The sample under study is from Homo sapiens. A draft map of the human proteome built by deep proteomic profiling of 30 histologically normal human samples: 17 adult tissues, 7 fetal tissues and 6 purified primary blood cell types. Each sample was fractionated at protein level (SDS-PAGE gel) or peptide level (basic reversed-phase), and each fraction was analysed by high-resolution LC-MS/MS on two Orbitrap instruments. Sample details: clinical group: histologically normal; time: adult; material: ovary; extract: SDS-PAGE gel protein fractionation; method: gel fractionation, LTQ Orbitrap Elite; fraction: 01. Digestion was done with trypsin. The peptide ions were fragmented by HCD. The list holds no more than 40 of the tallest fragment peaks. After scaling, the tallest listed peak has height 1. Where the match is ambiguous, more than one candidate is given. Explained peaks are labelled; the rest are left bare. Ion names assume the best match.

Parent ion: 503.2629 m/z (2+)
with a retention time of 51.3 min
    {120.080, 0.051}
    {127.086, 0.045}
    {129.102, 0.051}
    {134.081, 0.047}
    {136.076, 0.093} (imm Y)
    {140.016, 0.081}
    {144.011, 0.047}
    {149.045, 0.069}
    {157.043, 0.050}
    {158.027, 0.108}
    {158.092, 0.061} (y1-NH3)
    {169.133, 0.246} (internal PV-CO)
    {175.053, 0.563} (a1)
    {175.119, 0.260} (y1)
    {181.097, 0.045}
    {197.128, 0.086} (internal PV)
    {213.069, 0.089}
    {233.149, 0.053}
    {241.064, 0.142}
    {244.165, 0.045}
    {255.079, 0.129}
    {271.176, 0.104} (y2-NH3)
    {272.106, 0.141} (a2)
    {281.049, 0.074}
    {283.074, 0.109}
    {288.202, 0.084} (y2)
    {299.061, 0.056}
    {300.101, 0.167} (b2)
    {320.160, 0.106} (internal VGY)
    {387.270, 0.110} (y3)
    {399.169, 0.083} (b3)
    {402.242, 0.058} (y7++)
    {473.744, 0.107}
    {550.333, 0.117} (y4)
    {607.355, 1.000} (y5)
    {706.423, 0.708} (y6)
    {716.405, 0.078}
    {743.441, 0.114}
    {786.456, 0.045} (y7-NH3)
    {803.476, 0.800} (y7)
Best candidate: (ac)-C(cam)PVGYVLR
Conf.: 99%
Not ruled out: none found
PTMs: acetylation on the N-terminus and carbamidomethylation on C1; Molecular formula: C45H72N12O12S; Intensity explained: 75%; Backbone bonds with an ion: 7 of 7; Taxon: Homo sapiens; Measured neutral mass: 1004.511 Da; Order taken from the database: none